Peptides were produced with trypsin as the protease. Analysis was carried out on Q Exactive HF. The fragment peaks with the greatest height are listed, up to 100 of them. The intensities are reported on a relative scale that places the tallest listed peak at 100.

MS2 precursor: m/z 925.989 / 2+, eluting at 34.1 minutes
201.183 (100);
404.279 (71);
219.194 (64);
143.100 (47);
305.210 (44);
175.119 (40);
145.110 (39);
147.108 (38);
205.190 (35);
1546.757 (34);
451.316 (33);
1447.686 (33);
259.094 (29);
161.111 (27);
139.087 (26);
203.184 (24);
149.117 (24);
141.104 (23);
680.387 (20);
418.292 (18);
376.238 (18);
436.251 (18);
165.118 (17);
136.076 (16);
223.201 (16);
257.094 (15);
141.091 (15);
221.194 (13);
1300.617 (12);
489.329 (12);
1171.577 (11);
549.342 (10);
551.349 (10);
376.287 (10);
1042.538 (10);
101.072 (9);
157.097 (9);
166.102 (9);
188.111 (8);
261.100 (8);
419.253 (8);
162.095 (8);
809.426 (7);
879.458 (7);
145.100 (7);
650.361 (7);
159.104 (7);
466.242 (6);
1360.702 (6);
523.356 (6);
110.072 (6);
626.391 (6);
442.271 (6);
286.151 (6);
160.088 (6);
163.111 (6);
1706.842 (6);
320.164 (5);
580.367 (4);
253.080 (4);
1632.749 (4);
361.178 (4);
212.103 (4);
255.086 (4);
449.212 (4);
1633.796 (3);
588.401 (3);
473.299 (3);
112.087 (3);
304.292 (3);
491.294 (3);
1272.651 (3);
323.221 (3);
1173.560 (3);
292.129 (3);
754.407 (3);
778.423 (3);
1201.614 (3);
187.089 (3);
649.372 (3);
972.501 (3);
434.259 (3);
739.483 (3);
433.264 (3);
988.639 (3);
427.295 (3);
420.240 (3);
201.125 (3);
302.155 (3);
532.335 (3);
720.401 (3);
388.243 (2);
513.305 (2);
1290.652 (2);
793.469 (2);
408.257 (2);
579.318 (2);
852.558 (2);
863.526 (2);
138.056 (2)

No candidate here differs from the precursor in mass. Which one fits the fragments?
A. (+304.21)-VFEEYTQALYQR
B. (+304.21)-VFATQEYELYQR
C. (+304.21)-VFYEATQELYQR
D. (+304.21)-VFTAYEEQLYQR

(+304.21)-VFEEYTQALYQR, listed as A. Per candidate, the matched b and y ions number 17 for A, 8 for B, 8 for C and 8 for D.

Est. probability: 90%
Matched peaks: 175.119 (y(1) +R), 466.242 (y(3) +YQ), 579.318 (y(4) +L), 650.361 (y(5) +A), 778.423 (y(6) +Q), 879.458 (y(7) +T), 1042.538 (y(8) +Y), 1171.577 (y(9) +E), 1300.617 (y(10) +E), 1447.686 (y(11) +F), 404.279 (b(1) +(+304.21)-V), 551.349 (b(2) +F), 680.387 (b(3) +E), 809.426 (b(4) +E), 972.501 (b(5) +Y), 1201.614 (b(7) +TQ), 1272.651 (b(8) +A), 286.151 (y(2)-17), 449.212 (y(3)-17), 376.287 (a(1)), 523.356 (a(2)), 101.072 (immonium Q), 112.087 (immonium R-17), 136.076 (immonium Y)